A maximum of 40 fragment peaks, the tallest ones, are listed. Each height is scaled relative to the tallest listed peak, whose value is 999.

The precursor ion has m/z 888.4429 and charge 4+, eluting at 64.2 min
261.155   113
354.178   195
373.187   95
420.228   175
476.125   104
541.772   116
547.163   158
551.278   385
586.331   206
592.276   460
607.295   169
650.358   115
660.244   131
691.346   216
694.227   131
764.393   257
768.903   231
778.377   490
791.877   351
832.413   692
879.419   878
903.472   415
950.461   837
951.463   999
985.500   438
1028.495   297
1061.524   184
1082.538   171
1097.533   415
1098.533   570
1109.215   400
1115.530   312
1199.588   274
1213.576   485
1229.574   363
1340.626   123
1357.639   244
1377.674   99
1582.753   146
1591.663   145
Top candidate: VNPSDRYHLMPIITPAYPQQNSTYNVSTSTR
Confidence in the match: 90%
Elemental formula: C155H240N44O50S | Error: +3.2 ppm | Explained intensity: 36% | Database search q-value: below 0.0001 | Protein: Poly(A) polymerase gamma (Papolg, Q6PCL9) | Position in protein: 303-333 | Protein's organism: Mus musculus | Order not shown by the fragments: V1-L9, P11-I13, T14-A16, P18-Q19, T23-Y24, N25-V26, S27-R31
Peaks accounted for: int PQQ 354.178, b9++ 541.772, y5 551.278, b10++ 607.295, y7 764.393, b13++ 768.903, y14++ 791.877, b16++ 903.472, y9 1028.495, b9 1082.538, y10-H2O 1097.533, y10 1115.530, b10 1213.576, y11 1229.574, y12 1357.639, y14 1582.753

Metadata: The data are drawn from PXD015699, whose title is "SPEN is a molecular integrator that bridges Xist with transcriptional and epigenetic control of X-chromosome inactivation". Sample origin: Mus musculus. Experimental condition: material: nuclear extract; extract: GFP-trap immunoprecipitate. The sample was digested using trypsin. Instrument: Q Exactive HF-X, HCD.